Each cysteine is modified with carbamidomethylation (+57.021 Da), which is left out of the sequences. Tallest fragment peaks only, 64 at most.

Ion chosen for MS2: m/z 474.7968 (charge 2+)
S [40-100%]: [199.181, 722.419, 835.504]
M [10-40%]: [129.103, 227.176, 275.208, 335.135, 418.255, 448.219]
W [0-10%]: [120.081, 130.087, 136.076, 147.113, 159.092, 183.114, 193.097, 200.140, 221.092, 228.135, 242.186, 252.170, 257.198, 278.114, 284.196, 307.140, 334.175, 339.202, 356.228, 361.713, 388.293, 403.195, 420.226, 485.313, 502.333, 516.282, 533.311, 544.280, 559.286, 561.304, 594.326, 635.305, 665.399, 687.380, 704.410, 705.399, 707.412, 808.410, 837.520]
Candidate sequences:
1) ILGYNLKK: 0.99
Elemental formula: C45H77N11O11
Calculated mass: 947.5804 Da
Mass error: -1.4 ppm
Intensity explained: 88%
Organism: Homo sapiens
Residues whose order the peaks leave open: none
Peak annotations:
y1-H2O: 129.103
y1-NH3: 130.087
Y immonium: 136.076
y1: 147.113
GY-CO internal: 193.097
a2: 199.181
NL-CO internal: 200.140
GY internal: 221.092
b2: 227.176
NL internal: 228.135
LK internal: 242.186
y2-H2O: 257.198
y2: 275.208
YN internal: 278.114
b3: 284.196
LGY internal: 334.175
GYN internal: 335.135
NLK internal: 356.228
y6++: 361.713
y3: 388.293
y7++: 418.255
LGYN internal: 448.219
y4-NH3: 485.313
y4: 502.333
a5: 533.311
b5-NH3: 544.280
b5: 561.304
y5: 665.399
y6-NH3: 705.399
y6: 722.419
y7: 835.504

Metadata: This one is from Homo sapiens. Fragmentation was done with HCD.